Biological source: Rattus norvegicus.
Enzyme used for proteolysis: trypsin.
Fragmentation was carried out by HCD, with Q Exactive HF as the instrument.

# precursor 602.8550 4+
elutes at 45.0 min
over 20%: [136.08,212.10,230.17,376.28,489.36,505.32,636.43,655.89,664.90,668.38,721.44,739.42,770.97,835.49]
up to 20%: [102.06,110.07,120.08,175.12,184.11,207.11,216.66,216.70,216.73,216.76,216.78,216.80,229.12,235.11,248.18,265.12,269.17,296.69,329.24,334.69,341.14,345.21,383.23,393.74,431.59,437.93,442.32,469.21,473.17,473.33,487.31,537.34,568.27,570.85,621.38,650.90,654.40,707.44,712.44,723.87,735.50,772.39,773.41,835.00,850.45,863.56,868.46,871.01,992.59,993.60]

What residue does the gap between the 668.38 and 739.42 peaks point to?
Gap 71.04: alanine (A), residue mass 71.04.

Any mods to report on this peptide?
Yes, as follows: a TMT 6/10/11-plex tag on the N-terminus, a TMT 6/10/11-plex tag on K5 and a TMT 6/10/11-plex tag on K15.

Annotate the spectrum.
m/z 102.06: imm. E
m/z 136.08: imm. Y
m/z 207.11: int. AY-CO
m/z 229.12: int. VE
m/z 230.17: cleaved tag
m/z 235.11: int. AY
m/z 329.24: b1
m/z 334.69: y3++
m/z 376.28: y1
m/z 442.32: b2
m/z 487.31: y2-H2O
m/z 505.32: y2
m/z 570.85: b6++
m/z 621.38: b7++
m/z 654.40: b4
m/z 655.89: b8-H2O++
m/z 664.90: b8++
m/z 668.38: y3
m/z 712.44: b9-H2O++
m/z 721.44: b9++
m/z 739.42: y4
m/z 770.97: b10++
m/z 835.49: b11++
m/z 850.45: y5-H2O
m/z 868.46: y5
m/z 871.01: b12++

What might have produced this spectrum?
1. [TMT6plex]-VLPDK[TMT6plex]ETSLVEAYEK[TMT6plex] (0.99)

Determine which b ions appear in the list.
b1, b2, b4, b6, b7, b8, b9, b10, b11 and b12.

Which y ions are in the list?
y1, y2, y3, y4 and y5.

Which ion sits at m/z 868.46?
The identity of the m/z 868.46 peak is y5: the last 5 residues (EAYEK), charge 1+.